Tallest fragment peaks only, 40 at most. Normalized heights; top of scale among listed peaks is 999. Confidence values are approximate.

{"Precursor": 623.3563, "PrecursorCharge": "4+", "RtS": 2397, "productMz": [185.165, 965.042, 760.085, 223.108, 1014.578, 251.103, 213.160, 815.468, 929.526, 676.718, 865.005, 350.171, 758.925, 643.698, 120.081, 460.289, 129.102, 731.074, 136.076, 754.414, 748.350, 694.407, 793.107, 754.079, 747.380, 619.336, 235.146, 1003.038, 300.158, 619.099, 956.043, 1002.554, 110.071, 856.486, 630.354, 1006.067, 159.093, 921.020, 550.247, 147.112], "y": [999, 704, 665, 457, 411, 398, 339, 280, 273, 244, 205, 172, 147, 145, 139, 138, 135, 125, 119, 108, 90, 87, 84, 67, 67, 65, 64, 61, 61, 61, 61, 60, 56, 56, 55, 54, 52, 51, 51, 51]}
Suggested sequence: LVSYVAEVLEKSRSLLQDGKQK
Estimated probability: 0.99
Mods: none
Formula: C110H188N30O35
Precursor error: +4.3 ppm
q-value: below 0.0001
Residues the ladder does not order: A6-E7, S12-D18, G19-Q21
Fragment annotation: 129.102 [y1-H2O], 136.076 [imm. Y], 147.112 [y1], 185.165 [a2], 213.160 [b2], 223.108 [internal SY-CO], 251.103 [internal SY], 300.158 [internal VAE], 350.171 [internal VSY], 460.289 [y4], 619.099 [prec-NH3++++], 630.354 [y11++], 643.698 [y17+++], 676.718 [y18+++], 694.407 [y12++], 731.074 [y19+++], 758.925 [y13++], 760.085 [y20+++], 793.107 [y21+++], 815.468 [y14++], 856.486 [y15-NH3++], 865.005 [y15++], 921.020 [y16-NH3++], 956.043 [y17-H2O++], 965.042 [y17++], 1006.067 [y18-NH3++], 1014.578 [y18++]

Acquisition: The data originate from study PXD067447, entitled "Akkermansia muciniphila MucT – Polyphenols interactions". The sample comes from Akkermansia muciniphila ATCC BAA-835. Conditions of this sample: strain: MucT (ATCC BAA-835); material: cells; medium: basal medium; treatment: vehicle control; time: 12 h. The sample was digested using trypsin. Spectra from Orbitrap Exploris 480, fragmentation method HCD.